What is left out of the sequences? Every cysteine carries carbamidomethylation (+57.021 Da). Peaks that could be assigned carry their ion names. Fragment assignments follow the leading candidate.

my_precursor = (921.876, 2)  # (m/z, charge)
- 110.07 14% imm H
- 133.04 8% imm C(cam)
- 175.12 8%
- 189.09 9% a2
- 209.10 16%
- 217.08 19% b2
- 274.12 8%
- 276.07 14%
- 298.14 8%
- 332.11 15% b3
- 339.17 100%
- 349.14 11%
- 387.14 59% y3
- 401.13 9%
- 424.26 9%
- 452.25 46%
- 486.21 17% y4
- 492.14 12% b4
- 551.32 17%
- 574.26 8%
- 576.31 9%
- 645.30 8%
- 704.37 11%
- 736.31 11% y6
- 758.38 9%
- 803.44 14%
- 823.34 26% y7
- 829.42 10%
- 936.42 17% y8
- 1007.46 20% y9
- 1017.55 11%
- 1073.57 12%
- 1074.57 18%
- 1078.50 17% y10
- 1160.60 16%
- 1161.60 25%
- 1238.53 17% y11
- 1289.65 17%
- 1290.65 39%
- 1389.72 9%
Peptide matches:
1. SEDCLCAALSSYVHAC - very high, 99%
Mods: only the fixed ones
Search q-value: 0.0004
Precursor neutral mass: 1841.737 Da
Peptide ends: one end was not made by the enzyme
Stretches of unproven order: S1-E2, S11-Y12, H14-C16

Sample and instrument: The sample is from Homo sapiens. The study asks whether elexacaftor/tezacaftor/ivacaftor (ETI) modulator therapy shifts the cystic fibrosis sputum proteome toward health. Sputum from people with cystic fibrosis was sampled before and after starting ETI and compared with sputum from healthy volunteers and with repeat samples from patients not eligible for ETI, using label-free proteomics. The sample: material: sputum. Proteolysis: trypsin. Analysis was carried out on Q Exactive HF.